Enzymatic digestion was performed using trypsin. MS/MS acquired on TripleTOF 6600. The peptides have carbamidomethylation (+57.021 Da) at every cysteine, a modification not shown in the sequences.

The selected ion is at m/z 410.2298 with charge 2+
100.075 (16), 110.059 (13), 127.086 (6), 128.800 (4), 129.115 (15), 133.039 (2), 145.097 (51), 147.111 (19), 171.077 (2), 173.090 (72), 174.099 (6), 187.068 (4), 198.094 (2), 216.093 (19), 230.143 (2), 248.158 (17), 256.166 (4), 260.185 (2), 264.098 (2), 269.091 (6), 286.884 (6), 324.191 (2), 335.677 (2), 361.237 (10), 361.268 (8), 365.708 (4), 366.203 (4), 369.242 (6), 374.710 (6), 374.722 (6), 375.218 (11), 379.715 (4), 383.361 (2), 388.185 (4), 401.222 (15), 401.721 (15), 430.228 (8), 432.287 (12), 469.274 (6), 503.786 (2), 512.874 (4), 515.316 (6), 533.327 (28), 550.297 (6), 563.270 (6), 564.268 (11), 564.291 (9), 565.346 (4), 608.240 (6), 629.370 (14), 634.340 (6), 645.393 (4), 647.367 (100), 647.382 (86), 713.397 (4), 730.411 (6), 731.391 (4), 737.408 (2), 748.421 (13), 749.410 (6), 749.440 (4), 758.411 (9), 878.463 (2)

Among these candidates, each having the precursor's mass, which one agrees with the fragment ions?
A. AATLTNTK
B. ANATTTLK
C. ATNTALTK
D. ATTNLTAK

Answer: C
b and y ion matches: 4 for A, 4 for B, 11 for C and 8 for D.

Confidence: 0.90
Labelled peaks:
m/z 145.097: a2
m/z 147.111: y1
m/z 173.090: b2
m/z 216.093: int. TN
m/z 230.143: y2-H2O
m/z 248.158: y2
m/z 324.191: y6^2+
m/z 361.237: y3
m/z 365.708: y7-H2O^2+
m/z 366.203: y7-NH3^2+
m/z 374.710: y7^2+
m/z 388.185: b4
m/z 401.222: p-H2O^2+
m/z 401.721: p-NH3^2+
m/z 432.287: y4
m/z 515.316: y5-H2O
m/z 533.327: y5
m/z 629.370: y6-H2O
m/z 647.367: y6
m/z 730.411: y7-H2O
m/z 731.391: y7-NH3
m/z 748.421: y7